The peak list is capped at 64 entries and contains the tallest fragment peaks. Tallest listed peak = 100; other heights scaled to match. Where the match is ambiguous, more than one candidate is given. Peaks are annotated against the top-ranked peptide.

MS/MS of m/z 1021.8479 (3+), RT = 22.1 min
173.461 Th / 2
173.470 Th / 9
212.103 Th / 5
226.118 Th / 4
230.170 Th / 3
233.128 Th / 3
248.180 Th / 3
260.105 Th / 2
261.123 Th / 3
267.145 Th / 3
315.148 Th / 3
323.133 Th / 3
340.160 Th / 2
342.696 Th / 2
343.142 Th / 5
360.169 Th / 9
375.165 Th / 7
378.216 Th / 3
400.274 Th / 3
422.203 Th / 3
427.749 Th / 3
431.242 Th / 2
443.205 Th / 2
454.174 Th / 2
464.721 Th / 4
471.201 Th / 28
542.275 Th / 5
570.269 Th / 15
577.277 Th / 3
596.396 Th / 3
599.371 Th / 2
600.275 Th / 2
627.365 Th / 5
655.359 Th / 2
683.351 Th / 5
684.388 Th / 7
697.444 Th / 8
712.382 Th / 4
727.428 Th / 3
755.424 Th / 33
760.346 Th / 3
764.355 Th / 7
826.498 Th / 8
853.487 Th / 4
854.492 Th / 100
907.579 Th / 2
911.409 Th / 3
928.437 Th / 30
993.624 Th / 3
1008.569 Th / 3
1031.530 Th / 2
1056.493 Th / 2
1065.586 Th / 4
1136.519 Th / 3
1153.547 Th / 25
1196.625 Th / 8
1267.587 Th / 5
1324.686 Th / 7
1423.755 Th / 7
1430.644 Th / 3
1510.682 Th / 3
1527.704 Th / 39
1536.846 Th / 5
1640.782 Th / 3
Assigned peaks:
212.103: internal NP
226.118: internal PQ
230.170: whole tag
233.128: internal PY-CO
260.105: internal MQ
261.123: internal PY
340.160: internal NPQ
343.142: internal PGGM
375.165: internal PYN
431.242: b3+
464.721: y9++
471.201: internal PGGMQ
570.269: internal PGGMQV
577.277: y11++
599.371: a5+
600.275: internal PYNPQ
627.365: b5+
684.388: b6+
727.428: a7+
755.424: b7+
760.346: y7+
764.355: y14++
826.498: a8+
854.492: b8+
911.409: y9-NH3+
928.437: y9+
1008.569: b10+
1056.493: y10+
1065.586: b11+
1136.519: y11-NH3+
1153.547: y11+
1196.625: b12+
1267.587: y12+
1324.686: b13+
1423.755: b14+
1430.644: y13+
1510.682: y14-NH3+
1527.704: y14+
1536.846: b15+
1640.782: y15+
Putative IDs:
* [+229.1629]-SGGPVGAVPGGMQVIPYNPQPAGGHYGNR (high)
Elemental formula: C132[13C]4H208N39[15N]O39S | Monoisotopic mass: 3062.5348 Da | Error: -4.2 ppm | Intensity explained: 82% | Cleavages seen: 17 of 28 | Organism: Chaetomium thermophilum

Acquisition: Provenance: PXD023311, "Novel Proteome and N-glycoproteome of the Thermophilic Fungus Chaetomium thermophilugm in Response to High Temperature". In terms of species, the sample is from Thermochaetoides thermophila. The sample: strain: CGMCC 3.17990; material: mycelium; medium: CCM medium; time: 3 days growth; temperature: 30, 50 and 55 °C mixed in one TMT set; fraction: 6. Peptides were generated by digestion with trypsin. For these measurements the instrument was Q Exactive Plus and fragmentation was done by HCD.